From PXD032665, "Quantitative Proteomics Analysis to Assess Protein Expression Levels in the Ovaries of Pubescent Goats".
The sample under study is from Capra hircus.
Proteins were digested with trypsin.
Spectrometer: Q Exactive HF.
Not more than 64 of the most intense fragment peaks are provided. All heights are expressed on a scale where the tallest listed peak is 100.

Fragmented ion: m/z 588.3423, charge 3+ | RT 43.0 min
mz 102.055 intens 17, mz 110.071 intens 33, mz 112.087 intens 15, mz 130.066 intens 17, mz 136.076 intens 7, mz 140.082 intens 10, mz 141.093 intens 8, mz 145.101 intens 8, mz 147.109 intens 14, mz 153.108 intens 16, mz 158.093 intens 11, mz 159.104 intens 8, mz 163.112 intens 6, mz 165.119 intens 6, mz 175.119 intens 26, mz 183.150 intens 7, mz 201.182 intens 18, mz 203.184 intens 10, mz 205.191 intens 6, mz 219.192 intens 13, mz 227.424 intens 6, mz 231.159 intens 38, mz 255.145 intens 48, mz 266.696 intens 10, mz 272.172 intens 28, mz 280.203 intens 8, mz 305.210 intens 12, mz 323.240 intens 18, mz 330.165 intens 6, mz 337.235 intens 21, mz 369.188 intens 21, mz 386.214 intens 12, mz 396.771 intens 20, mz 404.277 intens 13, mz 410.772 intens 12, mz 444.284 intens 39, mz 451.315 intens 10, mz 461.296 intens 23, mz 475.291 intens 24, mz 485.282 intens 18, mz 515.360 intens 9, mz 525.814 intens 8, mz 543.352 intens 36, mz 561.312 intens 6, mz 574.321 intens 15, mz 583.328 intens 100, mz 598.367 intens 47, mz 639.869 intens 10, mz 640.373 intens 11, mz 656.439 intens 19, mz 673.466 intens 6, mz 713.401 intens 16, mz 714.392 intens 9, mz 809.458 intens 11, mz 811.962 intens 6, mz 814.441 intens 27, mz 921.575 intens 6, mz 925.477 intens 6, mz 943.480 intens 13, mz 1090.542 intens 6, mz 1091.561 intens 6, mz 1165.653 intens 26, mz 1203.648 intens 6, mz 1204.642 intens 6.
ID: (+304.21)-RVLFETDLVNPR (very strong, 99%)
PTMs: an iTRAQ 8-plex tag on the N-terminus
Molecular formula: C72[13C]7H131N22[15N]O22
Monoisotopic mass: 1762.0044 Da
Mass error: +0.4 ppm
Intensity explained: 63%
Bond coverage: 11 of 11
Neutral mass: 1762.005 Da
Fragment ions:
102.055	immonium E
112.087	immonium R-NH3
158.093	y1-NH3
175.119	y1
231.159	b1^2
255.145	y2-NH3
272.172	y2
305.210	cleaved tag
330.165	internal TDL
337.235	b3^2
369.188	y3-NH3
386.214	y3
410.772	b4^2
475.291	b5^2
485.282	y4
525.814	b6^2
543.352	b2-NH3
574.321	b7-H2O^2
583.328	b7^2
598.367	y5
639.869	b8^2
640.373	b8^2 isotope
656.439	b3-NH3
673.466	b3
713.401	y6
814.441	y7
925.477	y8-H2O
943.480	y8
1090.542	y9
1165.653	b7
1203.648	y10
1204.642	y10 isotope